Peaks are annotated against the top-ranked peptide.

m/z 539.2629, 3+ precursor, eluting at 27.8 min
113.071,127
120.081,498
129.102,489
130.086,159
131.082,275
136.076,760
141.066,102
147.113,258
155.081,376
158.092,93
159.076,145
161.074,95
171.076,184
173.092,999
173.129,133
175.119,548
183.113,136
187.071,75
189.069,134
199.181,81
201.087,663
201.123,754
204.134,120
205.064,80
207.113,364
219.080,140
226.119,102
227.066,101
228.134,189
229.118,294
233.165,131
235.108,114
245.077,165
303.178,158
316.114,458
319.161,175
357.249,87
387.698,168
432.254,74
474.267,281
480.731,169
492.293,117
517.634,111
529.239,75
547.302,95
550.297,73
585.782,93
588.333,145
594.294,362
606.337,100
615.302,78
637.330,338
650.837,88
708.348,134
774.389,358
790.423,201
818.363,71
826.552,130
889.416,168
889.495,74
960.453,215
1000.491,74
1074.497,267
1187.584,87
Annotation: 175.119 = y1+ +R, 474.267 = y4+ +GLE, 637.330 = y5+ +Y, 774.389 = y6+ +H, 387.698 = y6++, 889.416 = y7+ +D, 960.453 = y8+ +A, 480.731 = y8++, 1074.497 = y9+ +N, 1187.584 = y10+ +L, 594.294 = y10++, 650.837 = y11++ +I, 708.348 = y12++ +D, 201.087 = b2+ +AE, 316.114 = b3+ +D, 158.092 = y1-NH3+, 529.239 = y9-NH3++, 585.782 = y10-NH3++, 173.092 = a2+, 159.076 = internal AD-CO, 187.071 = internal AD, 201.123 = internal DI-CO, 227.066 = internal ED-H2O, 228.134 = internal LN, 229.118 = internal DI, 245.077 = internal ED, 136.076 = imm Y
Plausible peptides:
* AEDILNADHYGLER - 0.99
Chemical formula: C69H106N20O25
Calculated monoisotopic mass: 1614.7638 Da
Error: +1.9 ppm
Matched intensity: 58%
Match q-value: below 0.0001
Taxon: Aliivibrio salmonicida

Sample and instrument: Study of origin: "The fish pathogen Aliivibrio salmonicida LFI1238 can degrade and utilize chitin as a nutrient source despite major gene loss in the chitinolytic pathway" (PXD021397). Sample source (organism): Aliivibrio salmonicida LFI1238. Sample details: strain: LFI1238; medium: minimal medium with 1% beta-chitin as sole carbon source; time: mid-exponential phase. enzyme=trypsin. Fragment spectra were generated by HCD and measured on Q Exactive.